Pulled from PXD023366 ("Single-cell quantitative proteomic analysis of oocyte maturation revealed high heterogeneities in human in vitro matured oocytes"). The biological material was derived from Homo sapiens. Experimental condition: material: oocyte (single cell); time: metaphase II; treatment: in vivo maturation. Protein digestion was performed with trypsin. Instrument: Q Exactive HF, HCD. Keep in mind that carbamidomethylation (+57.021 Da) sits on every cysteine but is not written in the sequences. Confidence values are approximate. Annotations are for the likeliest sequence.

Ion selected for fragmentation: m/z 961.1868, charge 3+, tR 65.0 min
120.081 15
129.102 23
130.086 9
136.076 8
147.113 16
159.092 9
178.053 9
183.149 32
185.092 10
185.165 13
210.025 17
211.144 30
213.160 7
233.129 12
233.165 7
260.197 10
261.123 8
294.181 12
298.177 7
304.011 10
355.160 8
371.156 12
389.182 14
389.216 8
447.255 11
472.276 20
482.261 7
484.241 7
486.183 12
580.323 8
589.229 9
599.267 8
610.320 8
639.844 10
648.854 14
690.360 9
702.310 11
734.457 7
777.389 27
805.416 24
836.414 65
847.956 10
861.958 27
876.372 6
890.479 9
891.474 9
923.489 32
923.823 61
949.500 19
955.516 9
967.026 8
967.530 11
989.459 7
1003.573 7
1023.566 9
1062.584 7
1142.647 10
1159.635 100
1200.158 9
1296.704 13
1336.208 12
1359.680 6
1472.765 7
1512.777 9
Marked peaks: 147.11 (y1 +K), 294.18 (y2 +F), 482.26 (y4 +ST), 610.32 (y5 +Q), 836.41 (y7 +PE), 949.50 (y8 +I), 1062.58 (y9 +I), 1159.64 (y10 +P), 580.32 (y10^2+), 1296.70 (y11 +H), 648.85 (y11^2+), 1336.21 (y23^2+), 923.49 (y24^3+ +P), 211.14 (b2 +LP), 298.18 (b3 +S), 484.24 (b5 +GE), 599.27 (b6 +D), 876.37 (b8 +YN), 989.46 (b9 +L), 1359.68 (b12 +KLE), 1472.77 (b13 +L), 861.96 (b15^2+ +LH), 967.03 (b17^2+ +PI), 1023.57 (b18^2+ +I), 129.10 (y1-H2O), 130.09 (y1-NH3), 639.84 (y11-H2O^2+), 183.15 (a2), 955.52 (precursor-NH3^3+), 185.09 (internal-PS), 355.16 (internal-PEQ), 371.16 (internal-PSGE), 486.18 (internal-PSGED), 120.08 (Imm-F), 136.08 (Imm-Y), 923.82 (y24^3+ isotope), 967.53 (b17^2+ isotope)
Top hit: LPSGEDYNLKLELLHPIIPEQSTFK (99%)
Elemental formula: C133H209N31O40
Error: +3.9 ppm
Share of listed intensity explained: 68%
Bonds covered: 18 of 24
Source protein: Protein SGT1 homolog (SUGT1, Q9Y2Z0)
Protein positions: 212-236
Taxon: Homo sapiens
Order not fixed by the main ion series: G4-E5, Y7-N8, K10-E12, P19-E20, S22-T23